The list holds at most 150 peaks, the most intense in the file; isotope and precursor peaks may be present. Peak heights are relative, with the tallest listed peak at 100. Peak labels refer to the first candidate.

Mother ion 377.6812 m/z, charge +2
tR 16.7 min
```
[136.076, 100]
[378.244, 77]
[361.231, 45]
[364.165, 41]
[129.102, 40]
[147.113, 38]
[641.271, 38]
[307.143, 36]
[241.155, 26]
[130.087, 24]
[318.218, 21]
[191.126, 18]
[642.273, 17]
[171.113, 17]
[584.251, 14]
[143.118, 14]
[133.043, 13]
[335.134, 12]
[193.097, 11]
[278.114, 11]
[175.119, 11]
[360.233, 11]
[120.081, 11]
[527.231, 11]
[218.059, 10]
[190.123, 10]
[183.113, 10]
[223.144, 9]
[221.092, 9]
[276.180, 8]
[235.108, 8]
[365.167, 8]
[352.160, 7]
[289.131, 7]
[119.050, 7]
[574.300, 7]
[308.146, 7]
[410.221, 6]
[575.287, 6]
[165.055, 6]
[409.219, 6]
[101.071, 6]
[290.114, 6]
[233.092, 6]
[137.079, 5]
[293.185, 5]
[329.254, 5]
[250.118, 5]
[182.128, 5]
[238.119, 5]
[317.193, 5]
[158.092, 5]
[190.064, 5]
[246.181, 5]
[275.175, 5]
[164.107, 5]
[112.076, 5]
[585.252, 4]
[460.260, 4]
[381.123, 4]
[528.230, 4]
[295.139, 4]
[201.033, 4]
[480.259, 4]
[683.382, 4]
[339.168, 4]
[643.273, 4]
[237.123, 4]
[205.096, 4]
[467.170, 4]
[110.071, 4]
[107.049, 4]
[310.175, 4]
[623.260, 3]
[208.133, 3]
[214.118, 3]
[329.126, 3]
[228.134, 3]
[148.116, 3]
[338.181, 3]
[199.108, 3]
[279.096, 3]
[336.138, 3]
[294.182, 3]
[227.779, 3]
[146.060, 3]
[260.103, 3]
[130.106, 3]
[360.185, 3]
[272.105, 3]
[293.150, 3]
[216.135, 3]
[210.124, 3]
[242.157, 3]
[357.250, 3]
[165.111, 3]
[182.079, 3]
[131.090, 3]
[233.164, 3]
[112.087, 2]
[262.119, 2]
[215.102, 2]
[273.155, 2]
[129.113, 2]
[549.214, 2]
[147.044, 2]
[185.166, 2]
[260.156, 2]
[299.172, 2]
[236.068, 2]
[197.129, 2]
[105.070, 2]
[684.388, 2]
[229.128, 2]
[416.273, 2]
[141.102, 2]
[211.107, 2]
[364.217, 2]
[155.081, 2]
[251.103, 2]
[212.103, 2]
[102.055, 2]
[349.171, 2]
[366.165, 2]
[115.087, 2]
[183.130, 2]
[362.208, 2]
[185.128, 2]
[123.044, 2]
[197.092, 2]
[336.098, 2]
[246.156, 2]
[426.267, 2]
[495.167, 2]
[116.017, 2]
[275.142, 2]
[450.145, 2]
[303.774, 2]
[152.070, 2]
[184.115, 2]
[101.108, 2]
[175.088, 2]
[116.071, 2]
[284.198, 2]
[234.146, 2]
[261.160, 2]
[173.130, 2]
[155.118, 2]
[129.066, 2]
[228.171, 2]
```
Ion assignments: 147.113 = y1 +K, 307.143 = y2 +C[+57.0215], 364.165 = y3 +G, 527.231 = y4 +Y, 584.251 = y5 +G, 641.271 = y6 +G, 171.113 = b2 +LG, 228.134 = b3 +G, 129.102 = y1-H2O, 130.087 = y1-NH3, 289.131 = y2-H2O, 290.114 = y2-NH3, 210.124 = b3-H2O, 143.118 = a2, 278.114 = GGY internal, 335.134 = GGYG internal, 381.123 = YGC[+57.0215] internal, 101.108 = imm. K, 133.043 = imm. C(cam), 136.076 = imm. Y, 130.106 = y1-H2O iso1, 131.090 = y1-NH3 iso1, 137.079 = imm. Y iso1, 148.116 = y1 iso1, 308.146 = y2 iso1, 336.138 = GGYG internal iso1, 365.167 = y3 iso1, 528.230 = y4 iso1, 585.252 = y5 iso1, 642.273 = y6 iso1, 643.273 = y6 iso2
Ranking:
* LGGYGC[+57.0215]K (very high)
Elemental formula: C32H51N9O10S | Explained intensity: 45% | Bonds covered: 6 of 6 | Source protein: lysozyme (l(2)k04810, Q7JYZ0) | Position in protein: 128-134 | Organism: Drosophila melanogaster | Neutral mass: 753.348 Da

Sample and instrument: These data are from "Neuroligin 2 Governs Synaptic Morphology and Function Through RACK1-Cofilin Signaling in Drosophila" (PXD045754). Species: Drosophila melanogaster. The study asks how Drosophila Neuroligin 2 (DNlg2) controls F-actin assembly at the neuromuscular junction. Mass spectrometry was used to find DNlg2-interacting proteins. One experiment used GFP-Trap pull-down of EGFP-tagged DNlg2 against a GFP-only control. The other used GST pull-downs of the extracellular and intracellular DNlg2 fragments incubated with adult fly head lysate. Sample details: extract: affinity pull-down. Digestion: trypsin. Acquisition: HCD on Q Exactive.